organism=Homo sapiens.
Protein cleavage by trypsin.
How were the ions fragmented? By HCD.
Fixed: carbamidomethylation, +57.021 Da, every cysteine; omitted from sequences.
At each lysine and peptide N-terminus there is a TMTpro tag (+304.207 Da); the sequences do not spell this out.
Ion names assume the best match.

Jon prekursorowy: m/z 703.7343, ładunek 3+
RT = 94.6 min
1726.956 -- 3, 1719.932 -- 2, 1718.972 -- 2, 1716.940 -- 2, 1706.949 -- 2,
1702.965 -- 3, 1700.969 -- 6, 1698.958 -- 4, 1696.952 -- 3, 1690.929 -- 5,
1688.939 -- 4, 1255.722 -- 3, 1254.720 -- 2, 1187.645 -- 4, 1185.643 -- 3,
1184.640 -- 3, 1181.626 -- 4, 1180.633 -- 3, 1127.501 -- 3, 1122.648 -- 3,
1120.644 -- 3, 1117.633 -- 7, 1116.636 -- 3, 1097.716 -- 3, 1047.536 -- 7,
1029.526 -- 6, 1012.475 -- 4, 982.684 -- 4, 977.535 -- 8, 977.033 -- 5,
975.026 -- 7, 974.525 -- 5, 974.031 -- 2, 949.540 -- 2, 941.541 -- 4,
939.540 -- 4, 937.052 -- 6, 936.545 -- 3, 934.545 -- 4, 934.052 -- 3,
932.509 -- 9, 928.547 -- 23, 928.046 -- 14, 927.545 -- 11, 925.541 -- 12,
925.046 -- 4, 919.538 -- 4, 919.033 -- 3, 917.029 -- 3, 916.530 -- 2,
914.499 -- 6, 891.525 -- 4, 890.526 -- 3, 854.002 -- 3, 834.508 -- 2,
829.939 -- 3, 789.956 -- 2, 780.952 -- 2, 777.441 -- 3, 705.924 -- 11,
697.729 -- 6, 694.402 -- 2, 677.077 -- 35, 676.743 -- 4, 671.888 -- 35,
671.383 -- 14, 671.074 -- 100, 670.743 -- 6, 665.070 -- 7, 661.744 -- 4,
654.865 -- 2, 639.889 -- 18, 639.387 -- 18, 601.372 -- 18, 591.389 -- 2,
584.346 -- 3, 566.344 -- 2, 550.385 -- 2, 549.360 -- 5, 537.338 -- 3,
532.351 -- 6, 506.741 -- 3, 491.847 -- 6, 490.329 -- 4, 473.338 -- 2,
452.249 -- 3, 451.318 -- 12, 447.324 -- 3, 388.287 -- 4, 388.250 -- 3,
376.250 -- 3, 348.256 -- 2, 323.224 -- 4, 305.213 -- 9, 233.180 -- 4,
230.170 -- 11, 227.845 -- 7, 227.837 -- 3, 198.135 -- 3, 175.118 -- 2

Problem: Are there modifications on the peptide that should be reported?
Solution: Yes, this peptide has phosphorylation on S3.

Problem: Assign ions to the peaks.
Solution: {"305.213": "whole tag", "348.256": "a1", "376.250": "b1", "451.318": "y1", "491.847": "y3^2+", "506.741": "b6^2+", "532.351": "b2", "549.360": "y4^2+", "550.385": "y2", "601.372": "b3-H3PO4", "671.074": "precursor-H3PO4^3+", "697.729": "precursor-H2O^3+", "705.924": "y7^2+", "780.952": "b9-H3PO4^2+", "829.939": "b9^2+", "914.499": "b6-H3PO4", "982.684": "y3", "1012.475": "b6", "1029.526": "b7-H3PO4", "1097.716": "y4", "1127.501": "b7"}

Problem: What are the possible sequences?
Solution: ARS[+79.9663]PTDDKVK
Conf.: 99%

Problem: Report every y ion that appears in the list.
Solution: y1, y2, y3, y4 and y7.

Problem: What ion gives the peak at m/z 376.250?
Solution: m/z 376.250 is labelled b1, which refers to the first residue (A), charge 1+.

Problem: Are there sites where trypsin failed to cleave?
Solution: No cut occurred after R2 and K8, so the count is 2.

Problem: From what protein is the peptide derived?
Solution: Serine/threonine-protein kinase PRP4 homolog (PRP4K, Q13523), residues 255 to 264.